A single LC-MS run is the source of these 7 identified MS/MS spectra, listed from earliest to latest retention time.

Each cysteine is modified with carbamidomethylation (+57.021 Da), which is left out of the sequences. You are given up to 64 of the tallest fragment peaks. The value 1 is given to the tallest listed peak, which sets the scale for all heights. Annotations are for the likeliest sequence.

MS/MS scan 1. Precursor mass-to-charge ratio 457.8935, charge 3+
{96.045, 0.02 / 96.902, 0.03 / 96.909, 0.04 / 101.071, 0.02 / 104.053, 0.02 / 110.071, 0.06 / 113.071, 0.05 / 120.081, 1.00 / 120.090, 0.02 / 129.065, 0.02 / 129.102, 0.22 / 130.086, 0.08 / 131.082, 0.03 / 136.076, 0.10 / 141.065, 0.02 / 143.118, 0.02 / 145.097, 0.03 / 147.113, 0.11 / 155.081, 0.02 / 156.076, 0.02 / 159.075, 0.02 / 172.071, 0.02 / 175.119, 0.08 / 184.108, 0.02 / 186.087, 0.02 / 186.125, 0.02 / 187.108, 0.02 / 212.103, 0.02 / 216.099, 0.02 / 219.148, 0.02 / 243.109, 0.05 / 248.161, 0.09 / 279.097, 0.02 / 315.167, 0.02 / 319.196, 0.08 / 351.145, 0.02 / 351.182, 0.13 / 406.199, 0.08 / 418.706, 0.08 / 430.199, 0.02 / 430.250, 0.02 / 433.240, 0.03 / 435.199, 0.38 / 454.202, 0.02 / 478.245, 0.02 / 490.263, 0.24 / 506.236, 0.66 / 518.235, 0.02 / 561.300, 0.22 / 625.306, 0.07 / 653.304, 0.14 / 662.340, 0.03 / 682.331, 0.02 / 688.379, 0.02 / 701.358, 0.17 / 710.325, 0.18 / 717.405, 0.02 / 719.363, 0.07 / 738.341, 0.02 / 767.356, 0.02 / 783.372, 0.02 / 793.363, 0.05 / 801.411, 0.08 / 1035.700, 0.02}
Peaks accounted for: y1 +K (147.113), y2 +T (248.161), y3 +A (319.196), y4 +N (433.240), y5 +G (490.263), y6 +A (561.300), y7 +T (662.340), y8 +G (719.363), b3 +RYD (435.199), b4 +A (506.236), b5 +F (653.304), b6 +G (710.325), y1-H2O (129.102), y1-NH3 (130.086), y8-H2O (701.358), y8-H2O++ (351.182), b7-H2O (793.363), b10-H2O++ (518.235), a5 (625.306), a6 (682.331), int AG-CO (101.071), int AG (129.065), int GT-CO (131.082), int GT-H2O (141.065), int GT (159.075), int GN (172.071), int NA (186.087), int AGN (243.109), int YD (279.097), imm. F (120.081), imm. Y (136.076)
Sequence: RYDAFGTAGNATK [high, 99%]
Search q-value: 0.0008

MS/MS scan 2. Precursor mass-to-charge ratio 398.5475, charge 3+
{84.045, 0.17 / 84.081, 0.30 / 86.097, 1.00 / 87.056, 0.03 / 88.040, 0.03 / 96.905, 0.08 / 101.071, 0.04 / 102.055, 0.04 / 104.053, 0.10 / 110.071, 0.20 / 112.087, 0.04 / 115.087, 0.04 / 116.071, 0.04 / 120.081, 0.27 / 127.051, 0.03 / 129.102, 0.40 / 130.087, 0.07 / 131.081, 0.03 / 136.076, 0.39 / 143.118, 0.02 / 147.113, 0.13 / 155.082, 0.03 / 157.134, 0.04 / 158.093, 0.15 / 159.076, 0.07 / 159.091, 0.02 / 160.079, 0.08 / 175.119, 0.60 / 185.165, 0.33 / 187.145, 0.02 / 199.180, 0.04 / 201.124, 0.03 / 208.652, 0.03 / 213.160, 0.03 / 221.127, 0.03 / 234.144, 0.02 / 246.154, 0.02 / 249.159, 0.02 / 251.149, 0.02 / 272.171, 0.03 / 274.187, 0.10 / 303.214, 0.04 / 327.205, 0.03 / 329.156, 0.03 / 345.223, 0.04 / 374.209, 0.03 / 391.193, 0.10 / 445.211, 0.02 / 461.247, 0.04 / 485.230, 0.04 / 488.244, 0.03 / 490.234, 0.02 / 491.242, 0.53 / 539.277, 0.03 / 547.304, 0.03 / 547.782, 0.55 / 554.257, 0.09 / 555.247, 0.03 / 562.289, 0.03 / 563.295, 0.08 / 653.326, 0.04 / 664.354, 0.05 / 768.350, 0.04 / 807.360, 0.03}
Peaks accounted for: y1 +R (175.119), y3 +SE (391.193), y4 +Y (554.257), y5 +V (653.326), y6 +D (768.350), y8++ +GR (491.242), y9++ +L (547.782), b2 +VL (213.160), y1-NH3 (158.093), a2 (185.165), int GRD (329.156), imm. E-H2O (84.045), imm. L/I (86.097), imm. D (88.040), imm. E (102.055), imm. R-NH3 (112.087), imm. Y (136.076)
Sequence: VLGRDVYSER [high, 99%]
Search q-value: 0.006

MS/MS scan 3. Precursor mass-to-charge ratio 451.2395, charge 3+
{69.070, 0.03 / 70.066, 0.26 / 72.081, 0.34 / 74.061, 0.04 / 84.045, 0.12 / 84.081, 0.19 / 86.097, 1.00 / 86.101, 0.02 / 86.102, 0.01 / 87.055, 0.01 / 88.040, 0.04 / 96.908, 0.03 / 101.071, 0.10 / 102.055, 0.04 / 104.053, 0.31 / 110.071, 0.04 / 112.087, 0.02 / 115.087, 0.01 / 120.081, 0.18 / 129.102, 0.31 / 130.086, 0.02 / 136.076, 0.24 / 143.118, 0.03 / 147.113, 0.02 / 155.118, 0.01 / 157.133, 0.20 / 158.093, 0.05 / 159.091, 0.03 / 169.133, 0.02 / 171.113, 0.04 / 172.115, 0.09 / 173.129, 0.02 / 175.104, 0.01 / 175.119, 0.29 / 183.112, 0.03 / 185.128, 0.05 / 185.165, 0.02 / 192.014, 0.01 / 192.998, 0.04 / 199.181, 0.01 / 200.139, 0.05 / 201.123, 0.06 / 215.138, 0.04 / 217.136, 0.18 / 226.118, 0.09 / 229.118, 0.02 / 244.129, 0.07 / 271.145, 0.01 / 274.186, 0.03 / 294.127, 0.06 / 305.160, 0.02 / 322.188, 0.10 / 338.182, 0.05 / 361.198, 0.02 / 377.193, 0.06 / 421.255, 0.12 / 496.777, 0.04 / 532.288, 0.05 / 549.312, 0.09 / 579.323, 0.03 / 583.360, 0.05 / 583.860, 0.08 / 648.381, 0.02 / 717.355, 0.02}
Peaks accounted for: y1 +R (175.119), y2 +F (322.188), y3 +V (421.255), y4 +Q (549.312), y5 +V (648.381), y8++ +KSE (496.777), y1-NH3 (158.093), y2-NH3 (305.160), y4-NH3 (532.288), a2 (217.136), int LD-CO (201.123), int LD (229.118), int DK (244.129), imm. V (72.081), imm. E-H2O (84.045), imm. K-NH3 (84.081), imm. L/I (86.097), imm. D (88.040), imm. Q (101.071), imm. E (102.055), imm. M (104.053), imm. R-NH3 (112.087), imm. F (120.081)
Sequence: MLDKSEVQVFR [high, 99%]
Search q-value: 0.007

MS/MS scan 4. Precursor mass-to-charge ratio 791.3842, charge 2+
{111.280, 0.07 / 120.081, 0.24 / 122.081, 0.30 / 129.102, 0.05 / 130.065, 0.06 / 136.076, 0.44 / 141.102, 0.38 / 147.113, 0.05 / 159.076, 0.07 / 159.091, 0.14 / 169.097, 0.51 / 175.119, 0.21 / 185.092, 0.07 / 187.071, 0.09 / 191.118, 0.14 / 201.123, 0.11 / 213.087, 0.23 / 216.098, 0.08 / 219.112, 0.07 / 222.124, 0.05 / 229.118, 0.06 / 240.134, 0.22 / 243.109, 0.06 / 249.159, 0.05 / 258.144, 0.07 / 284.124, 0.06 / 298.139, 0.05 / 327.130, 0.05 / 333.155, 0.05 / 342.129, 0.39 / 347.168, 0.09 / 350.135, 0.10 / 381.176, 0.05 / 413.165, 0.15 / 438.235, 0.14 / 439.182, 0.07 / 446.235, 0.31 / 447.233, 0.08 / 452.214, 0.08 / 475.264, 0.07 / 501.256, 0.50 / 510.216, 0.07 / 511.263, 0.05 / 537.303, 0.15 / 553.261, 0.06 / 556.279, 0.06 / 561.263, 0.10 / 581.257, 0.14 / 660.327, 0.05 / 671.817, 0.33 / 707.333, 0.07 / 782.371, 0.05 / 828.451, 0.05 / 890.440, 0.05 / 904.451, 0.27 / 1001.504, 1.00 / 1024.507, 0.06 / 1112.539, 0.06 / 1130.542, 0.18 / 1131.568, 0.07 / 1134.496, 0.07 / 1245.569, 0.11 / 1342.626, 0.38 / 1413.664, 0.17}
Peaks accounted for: y1 +R (175.119), y3 +GD (347.168), y4 +V (446.235), y5 +D (561.263), y6 +V (660.327), y8 +PF (904.451), y9 +P (1001.504), y9++ (501.256), y10 +E (1130.542), y11 +D (1245.569), y12 +P (1342.626), y12++ (671.817), y13 +A (1413.664), y13++ (707.333), b2 +AP (169.097), b3 +A (240.134), b5 +PD (452.214), b6 +E (581.257), y10-H2O (1112.539), b3-H2O (222.124), a2 (141.102), a6 (553.261), p-H2O++ (782.371), int PD-CO (185.092), int PD (213.087), int APD (284.124), int PDE (342.129), int PAPD (381.176), int APDE (413.165), int PDEP (439.182), int PAPDE (510.216), int PPFVD (556.279), imm. F (120.081)
Sequence: APAPDEPPFVDVGDR [high, 99%]
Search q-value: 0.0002

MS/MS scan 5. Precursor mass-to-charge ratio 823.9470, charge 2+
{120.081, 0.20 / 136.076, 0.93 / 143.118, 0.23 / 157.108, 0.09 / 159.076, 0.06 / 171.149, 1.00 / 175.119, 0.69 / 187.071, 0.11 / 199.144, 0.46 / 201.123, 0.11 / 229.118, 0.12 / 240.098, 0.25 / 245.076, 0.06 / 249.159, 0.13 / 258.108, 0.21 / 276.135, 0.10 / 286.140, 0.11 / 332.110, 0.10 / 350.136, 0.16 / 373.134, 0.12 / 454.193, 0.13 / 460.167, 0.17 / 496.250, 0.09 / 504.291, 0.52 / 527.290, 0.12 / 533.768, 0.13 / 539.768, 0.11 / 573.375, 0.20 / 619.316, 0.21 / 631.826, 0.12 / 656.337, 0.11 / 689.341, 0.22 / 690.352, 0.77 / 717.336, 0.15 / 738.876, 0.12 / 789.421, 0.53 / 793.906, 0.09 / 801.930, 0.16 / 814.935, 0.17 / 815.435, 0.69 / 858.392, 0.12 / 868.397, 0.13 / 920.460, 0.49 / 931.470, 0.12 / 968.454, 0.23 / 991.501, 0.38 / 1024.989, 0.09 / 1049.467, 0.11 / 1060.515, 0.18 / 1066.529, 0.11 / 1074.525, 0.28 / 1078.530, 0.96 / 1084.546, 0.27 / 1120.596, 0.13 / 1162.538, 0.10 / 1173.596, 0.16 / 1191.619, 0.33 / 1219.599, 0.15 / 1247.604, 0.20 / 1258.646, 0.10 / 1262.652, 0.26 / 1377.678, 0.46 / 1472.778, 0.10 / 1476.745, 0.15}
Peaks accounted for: y1 +R (175.119), y5 (573.375), y10 (1120.596), y12 +QE (1377.678), y12++ (689.341), b4 (527.290), b5 +E (656.337), b9 (1074.525), b11 +LA (1258.646), b13 +TL (1472.778), y1-H2O (157.108), p-H2O++ (814.935), p-NH3++ (815.435), imm. F (120.081)
Sequence: RLQEEFAAELATLR [fairly high, 90%]
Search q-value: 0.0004

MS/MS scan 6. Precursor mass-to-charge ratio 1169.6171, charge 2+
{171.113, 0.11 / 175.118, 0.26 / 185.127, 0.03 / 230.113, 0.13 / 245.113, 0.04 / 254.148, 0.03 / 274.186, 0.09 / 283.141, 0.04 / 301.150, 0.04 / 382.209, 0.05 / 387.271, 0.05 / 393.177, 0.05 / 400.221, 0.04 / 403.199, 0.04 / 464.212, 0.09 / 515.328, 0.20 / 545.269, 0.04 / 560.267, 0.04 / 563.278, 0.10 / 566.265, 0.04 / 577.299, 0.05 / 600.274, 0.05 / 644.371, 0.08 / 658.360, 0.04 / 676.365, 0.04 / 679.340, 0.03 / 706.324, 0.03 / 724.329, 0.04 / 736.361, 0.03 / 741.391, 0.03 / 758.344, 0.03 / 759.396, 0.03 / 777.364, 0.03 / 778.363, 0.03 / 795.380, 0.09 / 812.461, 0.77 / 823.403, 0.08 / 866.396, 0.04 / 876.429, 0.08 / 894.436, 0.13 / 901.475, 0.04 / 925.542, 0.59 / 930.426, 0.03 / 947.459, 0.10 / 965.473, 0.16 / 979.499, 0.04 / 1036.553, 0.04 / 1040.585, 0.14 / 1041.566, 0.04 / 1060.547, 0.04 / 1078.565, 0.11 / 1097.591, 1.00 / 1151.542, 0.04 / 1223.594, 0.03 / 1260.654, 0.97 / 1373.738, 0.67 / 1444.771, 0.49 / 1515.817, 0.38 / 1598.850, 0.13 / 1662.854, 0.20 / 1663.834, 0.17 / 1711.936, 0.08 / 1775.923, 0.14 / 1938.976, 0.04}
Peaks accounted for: y1 +R (175.118), y2 +V (274.186), y3 +L (387.271), y4 +Q (515.328), y5 +E (644.371), y7 +PA (812.461), y8 +L (925.542), y10 +GD (1097.591), y11 +Y (1260.654), y12 +L (1373.738), y13 +A (1444.771), y14 +A (1515.817), y15 +M(+15.99) (1662.854), y16 +L (1775.923), y17 +Y (1938.976), b2 +VA (171.113), b4 +TQ (400.221), b5 +Y (563.278), b6 +L (676.365), b7 +M(+15.99) (823.403), b8 +A (894.436), b9 +A (965.473), b10 +L (1078.565), y15-CH4SO (1598.850), y16-CH4SO (1711.936), b3-H2O (254.148), b4-H2O (382.209), b5-H2O (545.269), b6-H2O (658.360), b7-CH4SO (759.396), b8-H2O (876.429), b9-CH4SO (901.475), b9-H2O (947.459), b10-H2O (1060.547), int AL (185.127), int TQ (230.113), int ATQ-H2O (283.141), int ATQ (301.150), int TQY (393.177), int LM(+15.99)AA (403.199), int ATQY (464.212)
Sequence: VATQYLM(+15.99)AALYGDLPAEQLVR [fairly high, 90%]
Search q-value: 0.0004

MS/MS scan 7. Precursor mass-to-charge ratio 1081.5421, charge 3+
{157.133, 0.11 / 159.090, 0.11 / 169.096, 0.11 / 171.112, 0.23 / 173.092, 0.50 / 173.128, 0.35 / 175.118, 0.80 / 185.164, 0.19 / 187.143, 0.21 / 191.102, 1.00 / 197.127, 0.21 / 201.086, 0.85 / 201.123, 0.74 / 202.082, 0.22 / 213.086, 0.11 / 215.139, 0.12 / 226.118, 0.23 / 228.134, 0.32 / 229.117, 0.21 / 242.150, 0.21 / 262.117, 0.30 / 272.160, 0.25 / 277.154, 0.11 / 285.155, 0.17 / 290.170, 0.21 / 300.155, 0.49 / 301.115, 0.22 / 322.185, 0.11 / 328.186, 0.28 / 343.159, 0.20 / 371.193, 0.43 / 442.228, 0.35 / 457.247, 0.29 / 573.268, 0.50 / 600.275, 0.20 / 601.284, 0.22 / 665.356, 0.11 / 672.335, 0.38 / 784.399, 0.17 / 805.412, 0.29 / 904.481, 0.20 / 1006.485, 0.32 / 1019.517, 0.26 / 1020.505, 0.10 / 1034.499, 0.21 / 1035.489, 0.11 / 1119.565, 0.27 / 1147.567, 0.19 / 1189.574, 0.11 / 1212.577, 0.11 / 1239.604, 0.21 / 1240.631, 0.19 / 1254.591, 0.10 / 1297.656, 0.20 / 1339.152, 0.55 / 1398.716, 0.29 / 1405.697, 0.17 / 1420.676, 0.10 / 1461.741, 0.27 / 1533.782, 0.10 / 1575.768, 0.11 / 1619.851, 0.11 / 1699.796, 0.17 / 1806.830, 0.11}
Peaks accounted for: y2 +TA (191.102), y3 +V (290.170), b2 +AE (201.086), b3 +V (300.155), b4 +A (371.193), b5 +A (442.228), b6 +M (573.268), b7 +V (672.335), b10 +YQA (1034.499), b11 +L (1147.567), b14 +KDA (1461.741), b15 +N (1575.768), b25++ (1339.152), b26++ +Y (1420.676), y10-H2O (1020.505), a2 (173.092), a3 (272.160), int VAA (242.150), int DAN (301.115), imm. W (159.090)
Sequence: AEVAAMVYQALKDANKWDLSGVNSDYIVTA [fairly high, 90%]
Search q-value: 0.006

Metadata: Organism of origin: Phormidium sp. OSCR. Recorded for this sample: material: cell pellet; treatment: 13C-bicarbonate (2% 13C); setting: stirred photobioreactor, 16:8 h light:dark. The digestion used trypsin. These are HCD spectra acquired on Q Exactive.